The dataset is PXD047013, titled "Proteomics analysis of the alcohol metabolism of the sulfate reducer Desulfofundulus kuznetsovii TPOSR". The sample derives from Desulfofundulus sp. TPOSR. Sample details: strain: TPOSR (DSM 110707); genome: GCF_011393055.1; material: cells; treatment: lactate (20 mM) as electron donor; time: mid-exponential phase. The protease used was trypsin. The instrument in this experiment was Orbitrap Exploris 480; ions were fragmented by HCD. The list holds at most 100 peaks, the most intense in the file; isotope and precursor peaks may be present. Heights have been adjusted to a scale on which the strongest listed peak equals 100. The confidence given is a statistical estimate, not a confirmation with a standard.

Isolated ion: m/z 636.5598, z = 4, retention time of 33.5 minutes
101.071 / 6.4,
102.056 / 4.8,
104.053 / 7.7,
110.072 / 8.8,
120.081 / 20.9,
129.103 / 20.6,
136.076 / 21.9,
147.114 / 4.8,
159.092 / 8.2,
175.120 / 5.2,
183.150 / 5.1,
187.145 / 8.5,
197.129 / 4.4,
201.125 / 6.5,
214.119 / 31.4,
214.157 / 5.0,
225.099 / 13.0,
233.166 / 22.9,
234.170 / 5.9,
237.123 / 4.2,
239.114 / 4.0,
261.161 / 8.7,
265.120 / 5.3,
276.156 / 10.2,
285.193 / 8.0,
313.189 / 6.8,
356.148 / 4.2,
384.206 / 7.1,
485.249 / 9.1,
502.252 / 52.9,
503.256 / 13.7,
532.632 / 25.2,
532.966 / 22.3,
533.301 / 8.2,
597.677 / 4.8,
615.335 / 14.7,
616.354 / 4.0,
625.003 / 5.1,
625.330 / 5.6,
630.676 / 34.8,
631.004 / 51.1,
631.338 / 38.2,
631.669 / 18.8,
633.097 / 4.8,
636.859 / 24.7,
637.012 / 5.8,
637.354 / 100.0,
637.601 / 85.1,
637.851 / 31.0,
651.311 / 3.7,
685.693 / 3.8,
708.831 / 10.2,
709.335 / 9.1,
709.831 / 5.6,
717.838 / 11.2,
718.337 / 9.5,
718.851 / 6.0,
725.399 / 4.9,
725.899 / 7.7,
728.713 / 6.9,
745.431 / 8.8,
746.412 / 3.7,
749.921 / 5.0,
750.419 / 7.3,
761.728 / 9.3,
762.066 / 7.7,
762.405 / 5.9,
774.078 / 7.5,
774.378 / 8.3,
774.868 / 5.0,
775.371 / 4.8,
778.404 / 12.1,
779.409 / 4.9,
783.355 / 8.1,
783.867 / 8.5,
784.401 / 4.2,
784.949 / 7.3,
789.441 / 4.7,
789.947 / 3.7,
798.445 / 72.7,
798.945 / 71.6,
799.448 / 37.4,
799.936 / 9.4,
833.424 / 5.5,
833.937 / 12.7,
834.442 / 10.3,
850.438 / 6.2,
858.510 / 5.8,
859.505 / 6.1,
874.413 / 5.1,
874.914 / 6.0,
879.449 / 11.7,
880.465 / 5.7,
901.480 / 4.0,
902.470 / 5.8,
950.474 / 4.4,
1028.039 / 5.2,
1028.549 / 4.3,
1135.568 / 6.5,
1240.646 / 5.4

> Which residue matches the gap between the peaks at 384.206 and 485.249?
Delta = 101.043; match: threonine (T) (residue mass 101.048).

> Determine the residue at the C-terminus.
Lysine (K).

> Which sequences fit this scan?
1. FVHTPMVHWPDSMVTYIPEEK (almost certain, 99%)

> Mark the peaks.
* 102.056 = imm(E)
* 104.053 = imm(M)
* 110.072 = imm(H)
* 120.081 = imm(F)
* 129.103 = y1-H2O
* 136.076 = imm(Y)
* 147.114 = y1
* 159.092 = imm(W)
* 276.156 = y2
* 356.148 = int(PEE)
* 384.206 = b3
* 485.249 = b4
* 502.252 = y4
* 503.256 = y4 isotope
* 615.335 = y5
* 651.311 = int(PMVHW)
* 708.831 = b12-H2O(2+)
* 709.335 = b12-H2O(2+) isotope
* 709.831 = b12-H2O(2+) 2nd isotope
* 717.838 = b12(2+)
* 718.337 = b12(2+) isotope
* 778.404 = y6
* 779.409 = y6 isotope
* 783.355 = b13(2+)
* 874.413 = b15-H2O(2+)
* 874.914 = b15-H2O(2+) isotope
* 879.449 = y7
* 1135.568 = b9

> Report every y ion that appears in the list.
y1, y2, y4, y5, y6 and y7.

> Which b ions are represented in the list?
b3, b4, b9, b12 and b13.

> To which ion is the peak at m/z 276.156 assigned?
m/z 276.156: y2, the last 2 residues (EK), charge 1+.

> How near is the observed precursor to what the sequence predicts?
The computed m/z is 636.5579; the error is therefore +3.0 ppm.